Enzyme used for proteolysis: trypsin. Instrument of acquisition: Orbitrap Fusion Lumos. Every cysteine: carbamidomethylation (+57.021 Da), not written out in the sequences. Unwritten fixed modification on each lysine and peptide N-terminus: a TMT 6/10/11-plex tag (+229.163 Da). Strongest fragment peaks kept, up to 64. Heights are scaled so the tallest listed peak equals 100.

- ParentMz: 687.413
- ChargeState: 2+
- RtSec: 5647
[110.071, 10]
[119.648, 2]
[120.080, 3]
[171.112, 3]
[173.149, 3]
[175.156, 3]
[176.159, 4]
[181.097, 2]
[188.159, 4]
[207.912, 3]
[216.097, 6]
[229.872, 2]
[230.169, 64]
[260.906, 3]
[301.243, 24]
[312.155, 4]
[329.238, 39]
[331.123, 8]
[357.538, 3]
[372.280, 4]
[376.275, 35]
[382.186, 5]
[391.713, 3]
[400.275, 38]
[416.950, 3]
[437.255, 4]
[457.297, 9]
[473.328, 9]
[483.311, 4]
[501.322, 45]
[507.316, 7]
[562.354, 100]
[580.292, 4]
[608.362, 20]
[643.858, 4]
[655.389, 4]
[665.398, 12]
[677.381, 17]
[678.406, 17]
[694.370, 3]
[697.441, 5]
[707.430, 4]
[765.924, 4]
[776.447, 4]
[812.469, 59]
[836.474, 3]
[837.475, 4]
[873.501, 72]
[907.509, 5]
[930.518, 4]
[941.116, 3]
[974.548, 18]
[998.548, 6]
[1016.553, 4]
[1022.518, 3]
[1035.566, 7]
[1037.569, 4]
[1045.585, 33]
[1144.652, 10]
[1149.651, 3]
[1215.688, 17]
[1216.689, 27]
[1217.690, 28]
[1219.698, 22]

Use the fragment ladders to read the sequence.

Precursor m/z 687.413, charge 2+, neutral mass 1372.811 Da.

Reading from the C-terminal end, the y series starts at water plus a proton (19.018):
y1 376.275: +357.257 = K(+229.16)
y2 562.354: +186.079 = W
y3 677.381: +115.027 = D
y4 776.447: +99.066 = V
y5 873.501: +97.054 = P
y6 974.548: +101.047 = T
y7 1045.585: +71.037 = A
Step from the final y ion to the whole peptide (MH+): 328.23 = V with the terminal +229.16

b series, read from the N-terminus, beginning at a proton (1.007):
b1 329.238: +328.231 = V with the terminal +229.16
b2 400.275: +71.037 = A
b3 501.322: +101.047 = T
b5 697.441: +196.119 = maybe P + V; order not shown
b6 812.469: +115.028 = D
b7 998.548: +186.079 = W
Delta (MH+ - H2O - last b): 357.26 = K(+229.16)

The peptide that matches is VATPVDWK, with a calculated mass of 1372.812 Da.

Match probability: 99%
Identified fragments: 230.169 = whole tag; 301.243 = a1; 312.155 = int PVD; 329.238 = b1; 372.280 = a2; 376.275 = y1; 400.275 = b2; 437.255 = y5++; 473.328 = a3; 483.311 = b3-H2O; 501.322 = b3; 562.354 = y2; 677.381 = y3; 678.406 = p-H2O++; 697.441 = b5; 776.447 = y4; 812.469 = b6; 873.501 = y5; 974.548 = y6; 998.548 = b7; 1045.585 = y7